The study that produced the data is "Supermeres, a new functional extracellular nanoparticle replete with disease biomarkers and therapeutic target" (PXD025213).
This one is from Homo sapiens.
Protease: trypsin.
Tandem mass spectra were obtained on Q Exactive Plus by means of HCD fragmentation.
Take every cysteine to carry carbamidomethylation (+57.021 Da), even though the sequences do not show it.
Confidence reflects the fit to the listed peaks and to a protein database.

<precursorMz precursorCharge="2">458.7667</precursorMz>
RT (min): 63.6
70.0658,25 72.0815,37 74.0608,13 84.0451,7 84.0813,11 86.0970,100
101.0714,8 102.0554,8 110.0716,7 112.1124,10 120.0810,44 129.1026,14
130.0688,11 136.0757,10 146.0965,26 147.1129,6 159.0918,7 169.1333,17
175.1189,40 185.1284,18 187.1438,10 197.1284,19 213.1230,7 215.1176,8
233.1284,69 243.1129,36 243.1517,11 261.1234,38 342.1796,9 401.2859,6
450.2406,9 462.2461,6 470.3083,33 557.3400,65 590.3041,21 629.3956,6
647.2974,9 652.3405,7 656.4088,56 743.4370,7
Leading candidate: [Delta:H(2)C(2)]-FSVSPVVR, probability 0.80; alternatively something else, probability 0.20
Assigned peaks: 175.1189 is y1, 470.3083 is y4, 557.3400 is y5, 656.4088 is y6, 743.4370 is y7, 261.1234 is b2, 243.1129 is b2-H2O, 342.1796 is b3-H2O, 146.0965 is a1, 233.1284 is a2, 169.1333 is int. PV-CO, 197.1284 is int. PV, 70.0658 is immonium P, 72.0815 is immonium V, 120.0810 is immonium F